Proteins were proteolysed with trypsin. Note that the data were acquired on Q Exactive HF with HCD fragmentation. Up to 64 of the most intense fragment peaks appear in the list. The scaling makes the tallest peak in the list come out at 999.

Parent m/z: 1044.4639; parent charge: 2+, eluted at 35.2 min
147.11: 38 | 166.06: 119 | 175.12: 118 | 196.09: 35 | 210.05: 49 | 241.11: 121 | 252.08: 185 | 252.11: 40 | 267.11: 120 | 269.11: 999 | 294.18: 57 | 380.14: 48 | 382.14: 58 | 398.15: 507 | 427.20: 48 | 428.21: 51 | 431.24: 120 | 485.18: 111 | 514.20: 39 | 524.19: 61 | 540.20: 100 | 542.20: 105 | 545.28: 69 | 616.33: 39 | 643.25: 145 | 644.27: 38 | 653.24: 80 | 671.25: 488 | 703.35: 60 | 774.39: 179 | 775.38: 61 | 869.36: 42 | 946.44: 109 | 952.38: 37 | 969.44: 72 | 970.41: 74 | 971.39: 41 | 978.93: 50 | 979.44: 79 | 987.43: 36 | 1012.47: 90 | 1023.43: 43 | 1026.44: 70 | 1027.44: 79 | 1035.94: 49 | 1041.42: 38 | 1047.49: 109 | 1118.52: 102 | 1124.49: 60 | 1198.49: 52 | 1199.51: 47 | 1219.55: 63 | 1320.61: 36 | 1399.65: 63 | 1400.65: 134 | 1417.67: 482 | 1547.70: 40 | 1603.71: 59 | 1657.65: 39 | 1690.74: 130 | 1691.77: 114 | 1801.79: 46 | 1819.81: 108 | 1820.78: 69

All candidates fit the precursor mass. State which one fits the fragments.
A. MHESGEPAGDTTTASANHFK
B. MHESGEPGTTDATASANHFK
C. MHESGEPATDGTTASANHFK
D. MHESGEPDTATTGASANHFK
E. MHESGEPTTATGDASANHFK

Option: E; peptide: MHESGEPTTATGDASANHFK.

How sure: 0.99
Fragment annotation: b_2 269.11, b_3 398.15, b_6 671.25, y_14 1417.67, y_7 774.39, a_6 643.25, y_14-NH3 1400.65, y_17 1690.74, a_2 241.11, y_3 431.24, internal-HE 267.11, b_4 485.18, y_10 1047.49, y_9 946.44, y_18 1819.81, b_5 542.20, y_11 1118.52, b_6-H2O 653.24, y_19²⁺ isotope 979.44, y_19-NH3²⁺ 970.41, y_4 545.28, y_14-H2O 1399.65, y_12 1219.55, b_5-H2O 524.19, b_11-H2O 1124.49, y_6 703.35, y_16 1603.71, y_2 294.18, y_19²⁺ 978.93, precursor-NH3²⁺ 1035.94, b_3-H2O 380.14, b_12 1199.51, y_18-H2O 1801.79, b_10-H2O 1023.43, b_8 869.36, b_19²⁺ 971.39, internal-NH 252.11, b_17 1657.65, y_5 616.33, b_10 1041.42, y_1 147.11, b_9-H2O 952.38, y_13 1320.61